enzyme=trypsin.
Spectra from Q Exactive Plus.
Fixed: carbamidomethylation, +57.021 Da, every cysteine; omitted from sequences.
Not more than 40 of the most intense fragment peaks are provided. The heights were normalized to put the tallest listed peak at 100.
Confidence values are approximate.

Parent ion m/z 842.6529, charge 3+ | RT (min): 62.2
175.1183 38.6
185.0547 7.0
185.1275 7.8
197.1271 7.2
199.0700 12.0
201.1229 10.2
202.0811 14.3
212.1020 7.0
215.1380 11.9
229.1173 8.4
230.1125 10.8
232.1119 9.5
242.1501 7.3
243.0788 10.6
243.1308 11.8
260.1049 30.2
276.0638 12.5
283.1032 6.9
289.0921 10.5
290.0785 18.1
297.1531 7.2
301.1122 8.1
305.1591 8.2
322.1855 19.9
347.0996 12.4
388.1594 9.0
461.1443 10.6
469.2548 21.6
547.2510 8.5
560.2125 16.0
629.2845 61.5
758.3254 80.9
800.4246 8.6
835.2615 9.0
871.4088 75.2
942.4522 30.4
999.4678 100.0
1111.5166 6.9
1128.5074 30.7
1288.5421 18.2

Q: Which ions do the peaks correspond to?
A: 175.12 = y(1) | 322.19 = y(2) | 469.25 = y(3) | 629.28 = y(4) | 758.33 = y(5) | 871.41 = y(6) | 942.45 = y(7) | 999.47 = y(8) | 1128.51 = y(9) | 1288.54 = y(10) | 260.10 = b(2) | 388.16 = b(3) | 560.21 = b(5) | 835.26 = b(7) | 305.16 = y(2)-NH3 | 232.11 = a(2) | 185.13 = int(AL) | 202.08 = int(SN) | 215.14 = int(LE-CO) | 242.15 = int(GAL) | 243.13 = int(LE) | 276.06 = int(DC) | 290.08 = int(CE) | 301.11 = int(QGD) | 347.10 = int(CEG) | 461.14 = int(CQGD)

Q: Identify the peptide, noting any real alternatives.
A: VCQGDCDSNSDCEGALECFFR, 99%

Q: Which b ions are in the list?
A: b2, b3, b5 and b7.

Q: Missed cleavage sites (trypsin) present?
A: Count: 0.

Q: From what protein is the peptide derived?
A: Uncharacterized protein (PTTT1_LOCUS54990, A0A8J9SJN5), residues 25 to 45; number of other genes with the same peptide: 1.

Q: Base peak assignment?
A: That peak, m/z 999.4678, is y(8): the last 8 residues (GALECFFR), charge 1+.